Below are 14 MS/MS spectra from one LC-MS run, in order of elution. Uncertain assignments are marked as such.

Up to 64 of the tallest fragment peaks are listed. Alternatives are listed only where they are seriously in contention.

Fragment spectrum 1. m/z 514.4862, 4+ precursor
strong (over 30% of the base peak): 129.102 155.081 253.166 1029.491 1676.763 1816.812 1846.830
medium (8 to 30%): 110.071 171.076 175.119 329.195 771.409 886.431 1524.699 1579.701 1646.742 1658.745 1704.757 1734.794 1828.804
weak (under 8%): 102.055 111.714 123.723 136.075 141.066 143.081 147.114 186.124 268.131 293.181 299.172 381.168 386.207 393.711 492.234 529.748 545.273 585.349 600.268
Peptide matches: no confident match

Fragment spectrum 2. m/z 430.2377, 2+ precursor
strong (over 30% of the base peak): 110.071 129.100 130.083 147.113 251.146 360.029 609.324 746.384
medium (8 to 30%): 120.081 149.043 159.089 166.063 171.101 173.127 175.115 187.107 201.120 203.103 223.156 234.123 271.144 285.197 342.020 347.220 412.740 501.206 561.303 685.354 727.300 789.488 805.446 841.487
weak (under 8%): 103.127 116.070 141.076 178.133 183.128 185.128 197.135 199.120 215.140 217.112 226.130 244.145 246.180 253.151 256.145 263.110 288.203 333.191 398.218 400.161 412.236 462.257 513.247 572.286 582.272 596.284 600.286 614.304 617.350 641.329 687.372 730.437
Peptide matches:
- LHYAEVK	unlikely
Fragment annotation:
* 147.113 = y1
* 246.180 = y2
* 609.324 = y5
* 746.384 = y6
* 251.146 = b2
* 614.304 = b5
* 234.123 = b4-18^2+
* 596.284 = b5-18
* 223.156 = a2
* 501.206 = int HYAE
* 110.071 = imm. H

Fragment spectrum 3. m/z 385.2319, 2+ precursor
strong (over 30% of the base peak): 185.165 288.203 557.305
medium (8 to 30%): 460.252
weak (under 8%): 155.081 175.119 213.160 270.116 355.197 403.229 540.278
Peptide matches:
- IVPGDLR	probable
Fragment annotation:
* 175.119 = y1
* 288.203 = y2
* 403.229 = y3
* 460.252 = y4
* 557.305 = y5
* 213.160 = b2
* 540.278 = y5-17
* 185.165 = a2
* 155.081 = int PG

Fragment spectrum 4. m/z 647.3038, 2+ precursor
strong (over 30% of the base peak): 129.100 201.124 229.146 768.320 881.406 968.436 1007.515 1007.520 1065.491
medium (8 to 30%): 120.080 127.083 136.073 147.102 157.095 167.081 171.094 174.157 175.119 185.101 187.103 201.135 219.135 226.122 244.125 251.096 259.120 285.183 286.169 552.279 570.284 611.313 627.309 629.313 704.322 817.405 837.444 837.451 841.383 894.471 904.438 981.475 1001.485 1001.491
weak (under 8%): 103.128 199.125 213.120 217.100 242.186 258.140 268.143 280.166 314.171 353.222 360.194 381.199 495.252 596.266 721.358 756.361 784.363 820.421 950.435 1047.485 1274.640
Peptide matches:
- DIPSLGDM[+15.9949]NTSK	probable
Fragment annotation:
* 596.266 = y5
* 768.320 = y7
* 881.406 = y8
* 968.436 = y9
* 1065.491 = y10
* 704.322 = y7-64
* 817.405 = y8-64
* 904.438 = y9-64
* 950.435 = y9-18
* 1001.491 = y10-64
* 1047.485 = y10-18
* 201.124 = a2

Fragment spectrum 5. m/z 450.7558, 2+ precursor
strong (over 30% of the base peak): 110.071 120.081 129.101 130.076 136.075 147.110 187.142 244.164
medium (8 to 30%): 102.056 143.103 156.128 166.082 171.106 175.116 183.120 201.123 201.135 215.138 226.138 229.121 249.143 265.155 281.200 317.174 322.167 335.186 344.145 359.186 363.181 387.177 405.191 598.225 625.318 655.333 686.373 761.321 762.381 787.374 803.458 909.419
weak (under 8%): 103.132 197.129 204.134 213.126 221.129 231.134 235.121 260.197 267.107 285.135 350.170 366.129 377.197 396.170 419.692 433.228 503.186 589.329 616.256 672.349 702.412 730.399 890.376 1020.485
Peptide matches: unknown

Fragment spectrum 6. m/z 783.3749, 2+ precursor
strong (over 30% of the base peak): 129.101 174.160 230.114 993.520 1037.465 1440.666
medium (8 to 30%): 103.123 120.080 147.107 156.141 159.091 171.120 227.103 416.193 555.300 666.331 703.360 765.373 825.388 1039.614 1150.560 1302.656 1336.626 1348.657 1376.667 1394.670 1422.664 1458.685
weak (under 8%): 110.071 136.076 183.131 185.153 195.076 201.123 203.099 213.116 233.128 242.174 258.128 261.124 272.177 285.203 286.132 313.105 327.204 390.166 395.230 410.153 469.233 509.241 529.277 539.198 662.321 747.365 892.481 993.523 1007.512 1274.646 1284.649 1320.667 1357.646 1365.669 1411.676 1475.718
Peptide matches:
- TQWLPDYGANSTGR	possible
Fragment annotation:
* 662.321 = y7
* 825.388 = y8
* 1037.465 = y10
* 1150.560 = y11
* 1336.626 = y12
* 230.114 = b2
* 416.193 = b3
* 529.277 = b4
* 136.076 = imm. Y
* 159.091 = imm. W

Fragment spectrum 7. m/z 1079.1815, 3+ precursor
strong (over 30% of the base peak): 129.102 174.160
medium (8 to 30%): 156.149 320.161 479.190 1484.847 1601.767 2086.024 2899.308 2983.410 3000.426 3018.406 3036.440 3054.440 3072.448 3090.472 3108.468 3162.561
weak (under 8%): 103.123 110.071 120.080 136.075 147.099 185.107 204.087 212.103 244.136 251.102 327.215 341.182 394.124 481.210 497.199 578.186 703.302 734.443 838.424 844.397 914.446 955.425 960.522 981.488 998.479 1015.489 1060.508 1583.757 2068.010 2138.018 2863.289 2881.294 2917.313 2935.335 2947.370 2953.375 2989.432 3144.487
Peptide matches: unknown

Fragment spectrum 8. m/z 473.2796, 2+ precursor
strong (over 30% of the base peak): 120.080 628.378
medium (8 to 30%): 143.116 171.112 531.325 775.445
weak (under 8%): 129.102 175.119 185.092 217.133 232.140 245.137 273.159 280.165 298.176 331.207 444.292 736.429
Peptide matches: unassigned

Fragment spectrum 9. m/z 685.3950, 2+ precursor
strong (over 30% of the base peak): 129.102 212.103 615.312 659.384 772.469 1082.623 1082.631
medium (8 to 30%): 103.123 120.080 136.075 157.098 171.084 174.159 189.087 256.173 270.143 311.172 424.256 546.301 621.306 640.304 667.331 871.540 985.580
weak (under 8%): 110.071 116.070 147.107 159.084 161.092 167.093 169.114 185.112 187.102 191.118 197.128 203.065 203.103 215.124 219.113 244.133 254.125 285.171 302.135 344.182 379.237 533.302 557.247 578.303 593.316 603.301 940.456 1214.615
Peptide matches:
- STVPNVIINGISR	confident
Fragment annotation:
* 546.301 = y5
* 659.384 = y6
* 772.469 = y7
* 871.540 = y8
* 985.580 = y9
* 1082.631 = y10
* 189.087 = b2
* 533.302 = y10-17^2+
* 270.143 = b3-18
* 161.092 = a2
* 311.172 = int VPN
* 424.256 = int PNVI

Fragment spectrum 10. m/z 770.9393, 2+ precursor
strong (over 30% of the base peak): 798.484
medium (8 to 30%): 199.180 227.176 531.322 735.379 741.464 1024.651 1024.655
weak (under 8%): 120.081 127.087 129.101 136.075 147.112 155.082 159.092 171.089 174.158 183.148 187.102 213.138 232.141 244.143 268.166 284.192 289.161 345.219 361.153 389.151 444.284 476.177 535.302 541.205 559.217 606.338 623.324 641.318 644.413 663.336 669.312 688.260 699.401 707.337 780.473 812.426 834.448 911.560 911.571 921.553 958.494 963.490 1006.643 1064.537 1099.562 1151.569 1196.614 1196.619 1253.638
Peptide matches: none found

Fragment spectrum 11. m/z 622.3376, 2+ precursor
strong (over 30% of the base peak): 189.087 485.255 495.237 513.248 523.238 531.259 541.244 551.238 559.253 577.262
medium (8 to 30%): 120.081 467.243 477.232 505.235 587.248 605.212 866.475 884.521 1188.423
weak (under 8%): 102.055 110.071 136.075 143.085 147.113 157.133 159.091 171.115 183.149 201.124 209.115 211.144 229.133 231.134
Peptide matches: no reliable match

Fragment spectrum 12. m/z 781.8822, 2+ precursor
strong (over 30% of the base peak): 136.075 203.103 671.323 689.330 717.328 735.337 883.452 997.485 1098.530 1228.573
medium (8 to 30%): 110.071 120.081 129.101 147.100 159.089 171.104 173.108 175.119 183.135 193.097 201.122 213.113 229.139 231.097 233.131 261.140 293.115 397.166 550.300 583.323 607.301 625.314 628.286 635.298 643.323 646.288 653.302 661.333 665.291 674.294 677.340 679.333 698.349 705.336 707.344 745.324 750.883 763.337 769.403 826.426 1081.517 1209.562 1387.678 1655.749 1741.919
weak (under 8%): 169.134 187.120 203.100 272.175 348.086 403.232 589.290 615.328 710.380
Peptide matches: unknown

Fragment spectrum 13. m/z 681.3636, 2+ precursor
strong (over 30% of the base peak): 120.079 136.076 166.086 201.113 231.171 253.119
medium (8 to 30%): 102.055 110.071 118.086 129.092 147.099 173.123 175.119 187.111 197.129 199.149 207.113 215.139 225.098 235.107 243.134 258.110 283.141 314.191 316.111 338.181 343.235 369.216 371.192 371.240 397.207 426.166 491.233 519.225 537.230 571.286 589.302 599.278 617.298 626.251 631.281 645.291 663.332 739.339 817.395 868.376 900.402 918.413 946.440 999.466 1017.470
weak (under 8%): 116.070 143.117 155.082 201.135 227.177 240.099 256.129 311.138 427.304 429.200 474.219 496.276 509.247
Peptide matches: not identified

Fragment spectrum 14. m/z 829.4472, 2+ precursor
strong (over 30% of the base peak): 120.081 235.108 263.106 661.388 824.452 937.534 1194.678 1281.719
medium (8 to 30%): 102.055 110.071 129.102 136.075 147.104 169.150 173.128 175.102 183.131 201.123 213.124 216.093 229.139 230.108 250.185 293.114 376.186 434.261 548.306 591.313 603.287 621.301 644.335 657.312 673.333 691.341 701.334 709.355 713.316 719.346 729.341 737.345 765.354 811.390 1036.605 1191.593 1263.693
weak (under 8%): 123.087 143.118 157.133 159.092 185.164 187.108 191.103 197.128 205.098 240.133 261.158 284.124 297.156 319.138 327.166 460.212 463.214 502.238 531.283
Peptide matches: not identified
Part of the spectrum fits: DFLSGTVLYLNSLSK/2 at m/z 828.95, with b3 376.186, y4 434.261, y5 548.306, y6 661.388, y7 824.452, y8 937.534, y9 1036.605, y11 1194.678

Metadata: Peptides were produced with trypsin as the protease.